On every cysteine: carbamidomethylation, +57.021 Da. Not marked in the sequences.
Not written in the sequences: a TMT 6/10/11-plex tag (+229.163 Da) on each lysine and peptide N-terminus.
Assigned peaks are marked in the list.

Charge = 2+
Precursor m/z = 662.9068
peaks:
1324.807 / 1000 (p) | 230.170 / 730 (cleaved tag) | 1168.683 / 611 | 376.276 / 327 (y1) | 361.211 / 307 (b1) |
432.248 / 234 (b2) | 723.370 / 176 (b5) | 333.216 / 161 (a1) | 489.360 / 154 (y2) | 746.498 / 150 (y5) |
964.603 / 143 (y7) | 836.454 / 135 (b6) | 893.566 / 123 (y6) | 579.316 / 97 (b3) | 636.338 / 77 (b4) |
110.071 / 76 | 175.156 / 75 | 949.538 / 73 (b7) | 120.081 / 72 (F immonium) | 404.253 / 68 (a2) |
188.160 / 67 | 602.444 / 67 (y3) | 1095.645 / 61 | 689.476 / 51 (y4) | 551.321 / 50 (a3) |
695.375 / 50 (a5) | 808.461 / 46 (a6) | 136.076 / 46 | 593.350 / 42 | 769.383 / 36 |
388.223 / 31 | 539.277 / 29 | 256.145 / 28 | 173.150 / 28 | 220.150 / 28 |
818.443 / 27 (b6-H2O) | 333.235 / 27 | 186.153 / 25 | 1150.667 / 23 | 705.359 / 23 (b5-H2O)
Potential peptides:
  MAFGSLLK (confidence 99%)
Modifications: only the fixed ones; Molecular formula: C56[13C]8H107N11[15N]2O14S; Monoisotopic mass: 1323.7990 Da; Error: +0.0 ppm; Bonds covered: 7 of 7; Precursor neutral mass: 1323.799 Da; Order not fixed by the main ion series: none

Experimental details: The sample originates from Homo sapiens. Conditions of this sample: material: esophageal biopsy; multiplexed: Barrett's esophagus, paired adjacent normal and non-Barrett's control biopsies. The digesting enzyme was trypsin. Measurements were performed with Q Exactive HF-X as the instrument. Processing: isotope clusters collapsed and converted to charge 1; other peaks left as measured.